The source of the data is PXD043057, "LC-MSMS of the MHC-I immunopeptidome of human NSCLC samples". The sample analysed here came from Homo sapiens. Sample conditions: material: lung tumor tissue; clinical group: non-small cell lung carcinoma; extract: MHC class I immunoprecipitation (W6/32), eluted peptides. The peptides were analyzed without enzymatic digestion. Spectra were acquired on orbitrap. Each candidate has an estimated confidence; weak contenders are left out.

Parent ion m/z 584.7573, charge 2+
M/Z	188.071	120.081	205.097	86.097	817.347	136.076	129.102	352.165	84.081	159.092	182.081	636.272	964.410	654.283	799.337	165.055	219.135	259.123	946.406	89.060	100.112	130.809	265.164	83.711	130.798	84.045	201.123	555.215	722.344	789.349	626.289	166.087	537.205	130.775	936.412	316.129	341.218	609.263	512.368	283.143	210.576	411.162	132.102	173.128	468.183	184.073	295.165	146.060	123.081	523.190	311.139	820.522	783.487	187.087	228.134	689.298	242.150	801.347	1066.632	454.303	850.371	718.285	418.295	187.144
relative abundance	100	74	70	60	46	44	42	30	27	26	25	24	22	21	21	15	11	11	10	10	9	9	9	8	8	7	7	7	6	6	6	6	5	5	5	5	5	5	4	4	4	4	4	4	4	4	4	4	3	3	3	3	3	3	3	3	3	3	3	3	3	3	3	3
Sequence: GTHDGSVYFW (prob. 99%)
PTMs: none
Monoisotopic mass: 1167.4985 Da
Precursor error: +1.3 ppm
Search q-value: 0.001
Ions assigned: 120.081 (imm(F)), 205.097 (y(1)), 817.347 (b(8)), 136.076 (imm(Y)), 352.165 (y(2)), 159.092 (imm(W)), 636.272 (b(7)-H2O), 964.410 (b(9)), 654.283 (b(7)), 799.337 (b(8)-H2O), 946.406 (b(9)-H2O), 555.215 (b(6)), 789.349 (a(8)), 626.289 (a(7)), 537.205 (b(6)-H2O), 283.143 (int YF-CO), 411.162 (b(4)), 468.183 (b(5)), 311.139 (int YF), 187.087 (y(1)-H2O)